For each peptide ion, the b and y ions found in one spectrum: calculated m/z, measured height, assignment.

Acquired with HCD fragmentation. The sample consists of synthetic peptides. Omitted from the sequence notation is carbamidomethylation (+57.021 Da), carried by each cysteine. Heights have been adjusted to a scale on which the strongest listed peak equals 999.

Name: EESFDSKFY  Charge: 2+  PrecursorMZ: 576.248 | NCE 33
182.081[799] y1,
259.092[529] b2,
329.150[539] y2,
330.155[50] y5(2+),
346.124[90] b3,
403.690[120] y6(2+),
457.245[390] y3,
544.277[649] y4,
659.304[999] y5,
806.372[330] y6,
823.347[70] b7,
893.404[410] y7,
970.415[60] b8,
1022.447[40] y8

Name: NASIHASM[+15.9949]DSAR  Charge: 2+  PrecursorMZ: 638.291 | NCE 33
175.119[189] y1,
186.087[621] b2,
246.156[54] y2,
273.119[378] b3,
333.188[486] y3,
445.693[999] y8(2+),
448.215[54] y4,
502.235[189] y9(2+),
523.262[378] b5,
545.751[378] y10(2+),
581.269[216] y11(2+),
594.299[297] b6,
681.331[27] b7,
682.282[513] y6,
753.320[810] y7,
890.378[972] y8,
943.394[81] b9,
1003.463[189] y9,
1090.495[135] y10

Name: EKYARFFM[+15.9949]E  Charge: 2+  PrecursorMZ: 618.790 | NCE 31
148.060[80] y1,
258.145[70] b2,
295.096[200] y2,
421.208[120] b3,
442.164[50] y3,
545.263[90] b8(2+),
554.268[150] y8(2+),
648.346[40] b5,
745.334[130] y5,
795.415[30] b6,
816.371[390] y6,
942.483[120] b7,
979.434[999] y7

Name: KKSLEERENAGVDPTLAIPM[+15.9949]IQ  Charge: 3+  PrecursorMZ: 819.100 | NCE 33
129.102[140] b2(2+),
147.076[529] y1,
257.197[50] b2,
260.160[230] y2,
344.229[10] b3,
407.196[70] y3,
504.249[999] y4,
586.356[10] b5,
593.315[20] b10(2+),
617.333[40] y5,
621.826[30] b11(2+),
671.360[70] b12(2+),
728.873[380] b13(2+),
777.400[60] b14(2+),
827.923[210] b15(2+),
871.500[40] b7,
884.465[260] b16(2+),
919.984[739] b17(2+),
976.526[310] b18(2+),
1025.052[10] b19(2+),
1098.570[30] b20(2+),
1114.581[20] y10,
1185.622[10] b10,
1341.708[30] y13,
1456.739[40] b13

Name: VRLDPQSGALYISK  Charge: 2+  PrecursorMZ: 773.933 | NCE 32
147.113[200] y1,
234.145[669] y2,
256.177[100] b2,
347.229[230] y3,
427.230[90] b8(2+),
462.749[340] b9(2+),
484.288[999] b4,
510.292[190] y4,
519.291[150] b10(2+),
600.822[130] b11(2+),
623.376[50] y5,
657.364[20] b12(2+),
694.413[20] y6,
700.880[10] b13(2+),
709.399[50] b6,
751.435[30] y7,
796.431[30] b7,
838.467[40] y8,
853.453[60] b8,
924.490[400] b9,
1037.574[659] b10,
1063.578[390] y10,
1200.637[569] b11,
1291.689[20] y12,
1313.721[270] b12,
1400.753[90] b13

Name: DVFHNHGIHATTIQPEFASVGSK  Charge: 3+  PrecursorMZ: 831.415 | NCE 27
147.113[21] y1,
215.103[42] b2,
234.145[21] y2,
291.166[125] y3,
390.235[42] y4,
461.237[104] y9(2+),
477.267[83] y5,
499.230[62] b4,
529.252[291] b9(2+),
548.304[62] y6,
564.770[250] b10(2+),
613.273[62] b5,
615.294[208] b11(2+),
665.818[270] b12(2+),
695.372[83] y7,
722.360[229] b13(2+),
750.332[42] b6,
786.389[874] b14(2+),
786.904[812] y15(2+),
807.353[42] b7,
824.415[42] y8,
871.957[21] y17(2+),
899.437[42] b16(2+),
920.437[125] b8,
921.468[999] y9,
940.487[42] y18(2+),
997.508[83] y19(2+),
1008.490[21] b18(2+),
1049.526[208] y10,
1057.496[42] b9,
1066.038[62] y20(2+),
1128.533[42] b10,
1139.572[21] y21(2+),
1162.610[104] y11,
1263.658[83] y12,
1364.706[83] y13,
1435.743[42] y14,
1443.713[21] b13,
1571.771[21] b14,
1572.802[42] y15

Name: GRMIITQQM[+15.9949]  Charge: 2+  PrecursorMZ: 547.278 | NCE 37
166.053[999] y1,
214.130[190] b2,
294.112[240] y2,
336.697[50] b6(2+),
345.170[210] b3,
422.170[20] y3,
458.254[699] b4,
523.218[30] y4,
571.338[919] b5,
672.386[370] b6,
800.445[579] b7,
928.503[190] b8

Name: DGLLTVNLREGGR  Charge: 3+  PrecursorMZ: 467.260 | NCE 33
173.056[40] b2,
175.119[30] y1,
286.140[130] b3,
289.162[40] y3,
401.220[40] y7(2+),
418.204[20] y4,
450.754[160] y8(2+),
501.278[769] y9(2+),
557.820[999] y10(2+),
614.362[70] y11(2+),
642.873[10] y12(2+)

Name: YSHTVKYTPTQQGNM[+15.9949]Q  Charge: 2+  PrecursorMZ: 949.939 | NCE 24
147.076[20] y1,
294.112[300] y2,
388.162[160] b3,
408.155[110] y3,
465.176[210] y4,
489.209[160] b4,
588.278[270] b5,
593.235[240] y5,
716.373[110] b6,
717.854[30] b12(2+),
721.293[120] y6,
803.386[210] b14(2+),
824.891[589] y14(2+),
868.407[180] y15(2+),
876.904[649] b15(2+),
879.436[250] b7,
919.394[999] y8,
980.484[889] b8,
1020.441[190] y9,
1077.536[40] b9,
1178.584[110] b10,
1183.505[110] y10,
1306.643[300] b11,
1311.600[240] y11,
1410.668[80] y12,
1434.701[300] b12,
1491.723[100] b13,
1511.716[140] y13,
1605.766[160] b14

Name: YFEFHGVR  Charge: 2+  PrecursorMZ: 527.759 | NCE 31
175.119[120] y1,
234.638[80] y4(2+),
274.187[20] y2,
308.172[110] y5(2+),
311.139[280] b2,
331.209[260] y3,
372.693[100] y6(2+),
440.182[110] b3,
446.227[410] y7(2+),
468.268[330] y4,
615.336[529] y5,
724.309[20] b5,
744.379[999] y6,
781.330[10] b6,
891.447[310] y7

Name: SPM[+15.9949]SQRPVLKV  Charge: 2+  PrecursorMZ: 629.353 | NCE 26
185.092[70] b2,
246.181[420] y2,
332.127[50] b3,
359.265[100] y3,
450.224[90] b8(2+),
506.766[200] b9(2+),
537.310[160] y9(2+),
555.386[120] y5,
570.813[999] b10(2+),
585.837[290] y10(2+),
703.319[150] b6,
711.488[90] y6,
899.440[290] b8,
926.578[170] y8,
1012.524[859] b9,
1073.614[120] y9